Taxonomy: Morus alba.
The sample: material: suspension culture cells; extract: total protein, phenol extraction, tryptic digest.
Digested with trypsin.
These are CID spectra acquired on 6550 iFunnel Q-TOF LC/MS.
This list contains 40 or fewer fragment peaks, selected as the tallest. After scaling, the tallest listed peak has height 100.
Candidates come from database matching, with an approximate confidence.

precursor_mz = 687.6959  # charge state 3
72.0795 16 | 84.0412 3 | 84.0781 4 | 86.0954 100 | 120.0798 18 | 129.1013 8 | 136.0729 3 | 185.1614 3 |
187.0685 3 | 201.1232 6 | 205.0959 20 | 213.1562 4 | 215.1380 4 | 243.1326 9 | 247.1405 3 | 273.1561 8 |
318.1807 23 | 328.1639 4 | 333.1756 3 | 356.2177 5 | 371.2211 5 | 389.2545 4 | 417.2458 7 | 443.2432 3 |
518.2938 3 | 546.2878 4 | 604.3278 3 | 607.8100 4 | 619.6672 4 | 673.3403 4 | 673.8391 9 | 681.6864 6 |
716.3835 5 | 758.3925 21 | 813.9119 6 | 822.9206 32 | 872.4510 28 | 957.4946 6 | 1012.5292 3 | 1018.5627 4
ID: FGIVEGLMTTVHS(fo)ITATQK 15%; alternatively FGIVEGLMTTVHSIT(fo)ATQK 5%; alternatively FGIVEGLMTTVHSITAT(fo)QK 5%; alternatively FGIVEGLMT(fo)TVHSITATQK 5%
Positional isomers that this scan does not fully resolve.
Peaks accounted for (top candidate):
m/z 86.10: imm(L/I)
m/z 822.92: y15^2
m/z 872.45: y16^2
m/z 318.18: b3
m/z 758.39: y14^2
m/z 205.10: b2
m/z 120.08: imm(F)
m/z 72.08: imm(V)
m/z 129.10: y1-18
m/z 417.25: b4
m/z 201.12: internal TV
m/z 681.69: parent-18^3
m/z 813.91: y15-18^2
m/z 957.49: y18^2
m/z 716.38: b7
m/z 546.29: b5
m/z 213.16: internal IV
m/z 389.25: a4
m/z 607.81: y11^2
m/z 673.34: y12^2
m/z 215.14: internal IT
m/z 187.07: internal EG
m/z 518.29: a5
m/z 1012.53: y9